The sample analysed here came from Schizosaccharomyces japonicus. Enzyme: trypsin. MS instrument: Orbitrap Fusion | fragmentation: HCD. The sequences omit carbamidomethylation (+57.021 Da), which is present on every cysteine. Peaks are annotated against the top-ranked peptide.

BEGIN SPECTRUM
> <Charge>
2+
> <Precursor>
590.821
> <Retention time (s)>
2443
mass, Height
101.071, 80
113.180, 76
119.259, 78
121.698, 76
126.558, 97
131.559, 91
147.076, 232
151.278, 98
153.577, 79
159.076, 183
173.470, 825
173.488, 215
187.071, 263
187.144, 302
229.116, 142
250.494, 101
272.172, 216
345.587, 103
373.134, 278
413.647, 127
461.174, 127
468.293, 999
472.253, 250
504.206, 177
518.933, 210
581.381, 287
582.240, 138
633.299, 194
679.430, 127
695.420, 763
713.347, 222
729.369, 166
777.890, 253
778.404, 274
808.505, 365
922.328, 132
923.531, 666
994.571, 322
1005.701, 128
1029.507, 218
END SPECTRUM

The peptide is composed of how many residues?
Number of residues: 11.

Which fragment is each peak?
272.172 [y2 +PR], 468.293 [y4 +PV], 581.381 [y5 +L], 695.420 [y6 +N], 808.505 [y7 +L], 923.531 [y8 +D], 994.571 [y9 +A], 187.071 [b2 +DA], 373.134 [b4 +AD], 713.347 [b7 +LNL], 159.076 [a2], 229.116 [int(DL)]

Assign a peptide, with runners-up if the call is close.
DAADLNLPVPR (99%)

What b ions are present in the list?
b2, b4 and b7.

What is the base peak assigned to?
m/z 468.293 is identified as y4, representing the last 4 residues (PVPR), charge 1+.

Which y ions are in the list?
y2, y4, y5, y6, y7, y8 and y9.